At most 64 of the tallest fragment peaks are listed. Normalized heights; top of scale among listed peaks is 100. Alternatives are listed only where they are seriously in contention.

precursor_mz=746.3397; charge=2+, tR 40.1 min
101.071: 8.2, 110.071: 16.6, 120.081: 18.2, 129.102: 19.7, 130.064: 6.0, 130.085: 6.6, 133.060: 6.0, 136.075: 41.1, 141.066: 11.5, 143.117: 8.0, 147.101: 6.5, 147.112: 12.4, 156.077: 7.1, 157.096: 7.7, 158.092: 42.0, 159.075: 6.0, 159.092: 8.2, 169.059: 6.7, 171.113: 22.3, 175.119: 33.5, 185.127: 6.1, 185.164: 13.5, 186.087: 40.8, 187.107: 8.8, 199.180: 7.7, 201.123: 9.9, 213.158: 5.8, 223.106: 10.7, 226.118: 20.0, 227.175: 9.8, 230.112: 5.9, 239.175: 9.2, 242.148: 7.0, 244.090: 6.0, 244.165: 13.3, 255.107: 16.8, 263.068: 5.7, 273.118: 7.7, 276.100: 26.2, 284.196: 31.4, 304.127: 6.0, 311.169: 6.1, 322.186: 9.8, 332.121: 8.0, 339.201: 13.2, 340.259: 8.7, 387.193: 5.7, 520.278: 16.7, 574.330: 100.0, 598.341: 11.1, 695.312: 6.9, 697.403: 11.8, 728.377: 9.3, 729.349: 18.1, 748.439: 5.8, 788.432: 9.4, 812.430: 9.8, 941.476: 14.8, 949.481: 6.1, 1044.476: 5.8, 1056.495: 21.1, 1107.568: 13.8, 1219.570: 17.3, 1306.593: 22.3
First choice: NASYDEDVYIFR, very strong
Precursor mass error: -2.0 ppm | Backbone bonds with an ion: 9 of 11
Labelled peaks:
F immonium	120.081
Y immonium	136.075
a2	158.092
b2-NH3	169.059
y1	175.119
b2	186.087
b3-H2O	255.107
b3	273.118
y2	322.186
y4	598.341
y5	697.403
y6	812.430
y7	941.476
y8	1056.495
y9	1219.570
y10	1306.593

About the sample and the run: Species of origin: Arabidopsis thaliana. Sample details: material: anthers; time: flower stage 12-15; genotype: QQS overexpression (35S:QQS-GFP); extract: anti-GFP immunoprecipitation. Digestion: trypsin. Setup: LTQ, HCD.